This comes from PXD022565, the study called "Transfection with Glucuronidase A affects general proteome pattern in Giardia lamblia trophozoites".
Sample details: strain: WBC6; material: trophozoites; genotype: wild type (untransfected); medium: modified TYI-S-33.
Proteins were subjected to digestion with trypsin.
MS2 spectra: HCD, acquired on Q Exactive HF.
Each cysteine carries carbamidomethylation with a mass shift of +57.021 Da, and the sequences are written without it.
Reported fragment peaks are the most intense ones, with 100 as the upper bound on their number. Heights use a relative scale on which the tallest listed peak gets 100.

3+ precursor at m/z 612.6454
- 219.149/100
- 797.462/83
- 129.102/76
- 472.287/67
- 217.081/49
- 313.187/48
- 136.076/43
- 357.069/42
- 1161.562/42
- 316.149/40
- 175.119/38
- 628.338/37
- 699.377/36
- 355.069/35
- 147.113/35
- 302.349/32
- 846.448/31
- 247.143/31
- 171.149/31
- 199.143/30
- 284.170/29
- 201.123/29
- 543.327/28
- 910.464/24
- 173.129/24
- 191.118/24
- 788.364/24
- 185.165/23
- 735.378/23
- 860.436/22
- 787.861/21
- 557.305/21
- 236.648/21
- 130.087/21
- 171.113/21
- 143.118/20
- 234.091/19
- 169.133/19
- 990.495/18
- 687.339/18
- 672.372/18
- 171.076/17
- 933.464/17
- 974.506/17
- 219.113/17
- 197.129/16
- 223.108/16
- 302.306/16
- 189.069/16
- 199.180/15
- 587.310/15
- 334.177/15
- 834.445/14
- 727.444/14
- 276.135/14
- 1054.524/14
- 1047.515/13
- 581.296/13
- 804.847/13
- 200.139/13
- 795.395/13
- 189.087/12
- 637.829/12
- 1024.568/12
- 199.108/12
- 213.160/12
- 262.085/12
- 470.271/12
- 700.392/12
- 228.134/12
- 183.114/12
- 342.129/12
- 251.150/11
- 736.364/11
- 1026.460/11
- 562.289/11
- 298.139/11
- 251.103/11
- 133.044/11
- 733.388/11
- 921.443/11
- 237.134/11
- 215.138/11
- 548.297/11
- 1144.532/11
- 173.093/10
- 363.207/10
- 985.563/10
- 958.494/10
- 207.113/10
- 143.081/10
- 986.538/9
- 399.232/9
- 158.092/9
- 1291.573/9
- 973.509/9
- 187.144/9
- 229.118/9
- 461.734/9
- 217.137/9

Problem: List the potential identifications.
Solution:
1) VFSEVIGNGSFAASSVHK, near certain, 99%

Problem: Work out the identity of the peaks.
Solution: 147.113 = y1, 284.170 = y2, 470.271 = y4, 557.305 = y5, 628.338 = y6, 699.377 = y7, 933.464 = y9, 1161.562 = y12, 581.296 = y12++, 637.829 = y13++, 795.395 = y16++, 247.143 = b2, 334.177 = b3, 562.289 = b5, 846.448 = b8, 990.495 = b10, 129.102 = y1-H2O, 130.087 = y1-NH3, 1144.532 = y12-NH3, 860.436 = y17-NH3++, 219.149 = a2, 298.139 = internal SEV-H2O, 316.149 = internal SEV

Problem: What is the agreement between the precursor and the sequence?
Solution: The theoretical value, m/z 612.6477, yields a relative error of -3.8 ppm.

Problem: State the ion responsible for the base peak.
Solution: The peak at m/z 219.149 is assigned to a2, which represents the first 2 residues (VF), charge 1+, minus CO.